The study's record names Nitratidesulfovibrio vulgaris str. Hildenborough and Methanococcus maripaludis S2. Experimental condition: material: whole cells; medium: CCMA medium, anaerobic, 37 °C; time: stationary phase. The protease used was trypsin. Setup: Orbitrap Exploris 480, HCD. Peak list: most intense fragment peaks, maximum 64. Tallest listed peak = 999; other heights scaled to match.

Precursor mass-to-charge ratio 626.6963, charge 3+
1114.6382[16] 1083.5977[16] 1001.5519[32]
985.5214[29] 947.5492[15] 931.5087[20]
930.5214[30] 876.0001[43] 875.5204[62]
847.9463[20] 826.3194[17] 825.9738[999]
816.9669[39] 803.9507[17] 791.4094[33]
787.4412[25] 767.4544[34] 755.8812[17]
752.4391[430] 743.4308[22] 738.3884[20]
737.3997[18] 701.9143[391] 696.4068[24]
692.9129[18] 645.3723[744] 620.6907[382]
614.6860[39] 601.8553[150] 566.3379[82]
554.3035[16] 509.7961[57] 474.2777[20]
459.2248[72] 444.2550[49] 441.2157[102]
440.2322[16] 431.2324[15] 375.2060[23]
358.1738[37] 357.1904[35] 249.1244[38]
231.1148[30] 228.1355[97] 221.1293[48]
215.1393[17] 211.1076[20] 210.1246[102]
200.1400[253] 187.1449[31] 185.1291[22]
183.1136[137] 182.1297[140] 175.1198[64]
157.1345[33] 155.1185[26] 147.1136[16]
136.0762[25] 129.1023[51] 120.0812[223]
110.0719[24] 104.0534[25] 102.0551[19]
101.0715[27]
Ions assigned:
y1 +R	175.1198
y4 +PAT	444.2550
y8	947.5492
y8 2+	474.2777
y9 2+ +A	509.7961
y10 2+ +L	566.3379
y11 2+ +A	601.8553
y12 2+ +S	645.3723
y13 2+ +L	701.9143
y14 2+ +T	752.4391
y15 2+ +F	825.9738
b2 +QV	228.1355
b3 +F	375.2060
y7-NH3	767.4544
y8-NH3	930.5214
y9-NH3	1001.5519
y10-NH3	1114.6382
y13-H2O 2+	692.9129
y14-H2O 2+	743.4308
y15-H2O 2+	816.9669
b2-H2O	210.1246
b2-NH3	211.1076
b3-H2O	357.1904
b3-NH3	358.1738
b4-NH3	459.2248
a1	101.0715
a2	200.1400
precursor-H2O 3+	620.6907
internal AL-CO	157.1345
internal AL	185.1291
internal TL-CO	187.1449
internal TL	215.1393
internal FT-CO	221.1293
internal FT-H2O	231.1148
internal FT	249.1244
immonium F	120.0812
immonium Y	136.0762
ID: QVFTLSALAYALRPATR, almost certain, 99%
Formula: C86H140N24O23; Monoisotopic mass: 1877.0523 Da; Share of listed intensity explained: 83%; From protein: Uncharacterized protein (DVU_0501, Q72ER8); Species: Nitratidesulfovibrio vulgaris; Measured neutral mass: 1877.067 Da